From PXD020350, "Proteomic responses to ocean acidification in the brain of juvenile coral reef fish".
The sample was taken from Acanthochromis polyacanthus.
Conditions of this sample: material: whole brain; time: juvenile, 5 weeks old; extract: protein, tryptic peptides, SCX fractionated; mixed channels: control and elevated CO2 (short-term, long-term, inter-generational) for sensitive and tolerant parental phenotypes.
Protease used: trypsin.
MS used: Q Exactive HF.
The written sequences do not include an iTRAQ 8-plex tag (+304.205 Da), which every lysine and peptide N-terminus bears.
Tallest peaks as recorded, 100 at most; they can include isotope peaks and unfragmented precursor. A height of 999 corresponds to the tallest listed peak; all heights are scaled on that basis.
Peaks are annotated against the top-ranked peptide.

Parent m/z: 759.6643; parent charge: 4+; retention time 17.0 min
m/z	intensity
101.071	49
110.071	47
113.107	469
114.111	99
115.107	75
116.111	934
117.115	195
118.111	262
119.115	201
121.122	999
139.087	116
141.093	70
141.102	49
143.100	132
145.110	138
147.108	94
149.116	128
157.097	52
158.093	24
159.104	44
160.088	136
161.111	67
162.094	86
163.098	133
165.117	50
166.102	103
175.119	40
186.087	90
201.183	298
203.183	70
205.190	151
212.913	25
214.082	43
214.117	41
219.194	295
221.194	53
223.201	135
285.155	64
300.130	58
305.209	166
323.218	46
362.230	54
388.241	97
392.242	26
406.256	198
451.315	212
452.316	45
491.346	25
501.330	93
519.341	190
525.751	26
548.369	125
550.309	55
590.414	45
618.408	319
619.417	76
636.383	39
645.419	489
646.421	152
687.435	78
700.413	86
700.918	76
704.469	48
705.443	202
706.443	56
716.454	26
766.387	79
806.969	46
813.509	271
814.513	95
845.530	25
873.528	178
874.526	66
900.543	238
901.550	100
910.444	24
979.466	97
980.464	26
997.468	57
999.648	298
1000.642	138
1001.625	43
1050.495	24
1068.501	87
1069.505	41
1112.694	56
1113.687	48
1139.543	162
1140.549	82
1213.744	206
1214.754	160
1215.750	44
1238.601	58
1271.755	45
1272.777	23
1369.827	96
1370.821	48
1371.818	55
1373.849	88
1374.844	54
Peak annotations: y_1+ at 451.315 | y_2+ at 548.369 | y_3+ at 704.469 | y_6+ at 999.648 | y_9+ at 1271.755 | y_9++ at 636.383 | y_11++ at 700.413 | y_14++ at 806.969 | b_1+ at 392.242 | b_3+ at 550.309 | b_5+ at 766.387 | b_7+ at 910.444 | b_8+ at 997.468 | b_9+ at 1068.501 | b_10+ at 1139.543 | b_11+ at 1238.601 | y_3-NH3+ at 687.435 | b_8-H2O+ at 979.466 | b_9-H2O+ at 1050.495 | AGG internal at 186.087 | GGV internal at 214.117 | AVN internal at 285.155 | NAGG internal at 300.130 | Imm-Q at 101.071 | cleaved tag at 305.209 | reporter ion at 113.107 | reporter ion at 114.111 | reporter ion at 115.107 | reporter ion at 116.111 | reporter ion at 117.115 | reporter ion at 118.111 | reporter ion at 119.115 | reporter ion at 121.122 | y_1+ iso1 at 452.316 | y_11++ iso1 at 700.918 | b_8-H2O+ iso1 at 980.464 | b_9+ iso1 at 1069.505 | b_10+ iso1 at 1140.549
Candidate peptides:
* SGTSESGSAAVNAGGVGAGSQPVVRPK, probability 0.99
Modified residues: only the fixed ones; Molecular formula: C113[13C]14H215N39[15N]2O44; Precursor error: +0.8 ppm; Explained intensity: 46%; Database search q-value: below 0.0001; Protein match: (E3-independent) E2 ubiquitin-conjugating enzyme (A0A3Q1GCR1); Residues: 1090-1116; Species: Acanthochromis polyacanthus; Residues whose order the peaks leave open: G2-T3, S4-E5, S6-G7, N12-A13, G14-V16, G17-A18, G19-Q21, P22-V24
Likely co-fragmented peptide: TIVSPAPPK (2+, m/z 759.48): b_2+ at 519.341 | b_3+ at 618.408 | y_3+ at 645.419 | b_4+ at 705.443 | y_4+ at 716.454 | y_5+ at 813.509 | b_6+ at 873.528 | y_6+ at 900.543 | y_8+ at 1112.694